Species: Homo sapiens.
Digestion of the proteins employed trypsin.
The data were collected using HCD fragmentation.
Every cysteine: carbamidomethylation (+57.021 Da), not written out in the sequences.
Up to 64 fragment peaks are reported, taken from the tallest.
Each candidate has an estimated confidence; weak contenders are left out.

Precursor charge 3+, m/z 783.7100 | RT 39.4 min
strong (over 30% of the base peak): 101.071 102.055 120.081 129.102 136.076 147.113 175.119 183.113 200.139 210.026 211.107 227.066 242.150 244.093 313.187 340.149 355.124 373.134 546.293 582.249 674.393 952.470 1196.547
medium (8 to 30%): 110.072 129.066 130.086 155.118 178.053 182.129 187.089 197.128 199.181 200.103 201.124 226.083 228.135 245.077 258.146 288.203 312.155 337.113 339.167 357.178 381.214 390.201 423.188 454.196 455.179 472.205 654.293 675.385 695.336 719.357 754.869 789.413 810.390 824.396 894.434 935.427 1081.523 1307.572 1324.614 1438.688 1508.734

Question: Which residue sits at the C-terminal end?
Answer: Lysine, symbol K.

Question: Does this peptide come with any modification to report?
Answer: No, none.

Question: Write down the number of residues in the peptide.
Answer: Number of residues: 20.

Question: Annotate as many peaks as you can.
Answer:
101.071,a1
102.055,imm. E
129.102,y1-18
130.086,y1-17
136.076,imm. Y
147.113,y1
187.089,y3-17^2
200.103,QA internal
200.139,a2
211.107,b2-17
227.066,ED-18 internal
228.135,b2
242.150,QI internal
244.093,DQ internal
245.077,ED internal
258.146,y2-18
313.187,IQA internal
339.167,b3-18
340.149,b3-17
357.178,b3
390.201,y3
454.196,b4-18
455.179,b4-17
472.205,b4
546.293,y5
582.249,b5-18
654.293,y11-17^2
674.393,y6
695.336,b6-18
719.357,y12^2
754.869,y13^2
789.413,y7
810.390,y14-17^2
894.434,b8-18
952.470,y8
1081.523,y9
1196.547,y10
1307.572,y11-17
1324.614,y11
1508.734,y13

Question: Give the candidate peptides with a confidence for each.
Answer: QVEDQIQALQDEYDKGVNEK - 0.99